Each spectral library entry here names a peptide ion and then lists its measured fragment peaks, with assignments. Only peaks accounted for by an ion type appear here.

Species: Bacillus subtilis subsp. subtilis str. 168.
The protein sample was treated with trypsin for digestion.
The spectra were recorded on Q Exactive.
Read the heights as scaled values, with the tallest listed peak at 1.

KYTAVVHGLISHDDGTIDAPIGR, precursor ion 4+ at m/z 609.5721
110.072:0.860 <imm(H)>
136.076:0.152 <imm(Y)>
175.120:0.114 <y1>
215.117:0.031 <y2-NH3>
221.642:0.279 <y4 2+>
232.141:0.112 <y2>
272.160:0.096 <int TAV>
292.165:0.068 <b2>
318.144:0.082 <int YTA-H2O>
336.156:0.059 <int YTA>
345.225:0.107 <y3>
371.231:0.054 <int TAVV>
391.717:0.038 <b7-NH3 2+>
425.249:0.048 <y4-NH3>
435.223:0.071 <int YTAV>
442.278:0.859 <y4>
513.316:1.000 <y5>
531.943:0.036 <b15 3+>
546.289:0.034 <y16 3+>
563.318:0.098 <b5>
628.342:0.944 <y6>
633.805:0.032 <y12 2+>
645.355:0.036 <b6-NH3>
662.394:0.060 <b6>
677.326:0.039 <y13 2+>
741.426:0.263 <y7>
799.447:0.068 <b7>
842.475:0.050 <y8>
856.470:0.058 <b8>
887.440:0.055 <y17 2+>
899.490:0.168 <y9>
1014.518:0.094 <y10>
1129.546:0.115 <y11>
1353.648:0.037 <y13>
1636.826:0.089 <y16>
1676.830:0.205 <b16-H2O>
P(correct): 0.99

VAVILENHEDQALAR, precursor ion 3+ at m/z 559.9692
110.072:0.260 <imm(H)>
143.118:0.652 <a2>
171.113:1.000 <b2>
175.120:0.268 <y1>
185.165:0.570 <int VI-CO>
213.161:0.241 <int VI>
270.184:0.219 <b3>
470.232:0.157 <y8 2+>
518.738:0.219 <y9-NH3 2+>
527.260:0.193 <y9 2+>
558.333:0.315 <y5>
648.319:0.399 <y11 2+>
673.368:0.184 <y6>
704.849:0.303 <y12 2+>
802.416:0.284 <y7>
939.454:0.164 <y8>
P(correct): 0.99